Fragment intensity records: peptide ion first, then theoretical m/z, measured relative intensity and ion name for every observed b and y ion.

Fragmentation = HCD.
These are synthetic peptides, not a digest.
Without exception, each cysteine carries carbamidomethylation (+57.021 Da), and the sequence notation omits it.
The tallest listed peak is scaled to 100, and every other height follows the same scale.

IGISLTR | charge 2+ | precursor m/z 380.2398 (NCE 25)
<pre>
[171.113,17] (b2)
[175.119,3] (y1)
[238.645,1] (y4 2+)
[276.167,4] (y2)
[284.197,3] (b3)
[295.187,8] (y5 2+)
[323.698,1] (y6 2+)
[371.229,2] (b4)
[389.251,11] (y3)
[476.283,71] (y4)
[484.313,1] (b5)
[589.367,29] (y5)
[646.388,100] (y6)
</pre>

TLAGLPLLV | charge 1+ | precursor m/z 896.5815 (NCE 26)
<pre>
[215.139,2] (b2)
[231.170,7] (y2)
[286.176,1] (b3)
[343.198,10] (b4)
[344.254,1] (y3)
[441.307,100] (y4)
[456.282,14] (b5)
[553.334,6] (b6)
[554.391,3] (y5)
[611.413,1] (y6)
[666.419,15] (b7)
[682.450,3] (y7)
[779.503,12] (b8)
</pre>

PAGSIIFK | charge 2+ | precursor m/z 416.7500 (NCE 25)
<pre>
[147.113,22] (y1)
[169.097,31] (b2)
[226.119,6] (b3)
[294.181,32] (y2)
[313.151,7] (b4)
[407.265,8] (y3)
[426.235,19] (b5)
[520.349,2] (y4)
[539.319,17] (b6)
[607.381,4] (y5)
[664.403,83] (y6)
[686.387,3] (b7)
[735.440,100] (y7)
</pre>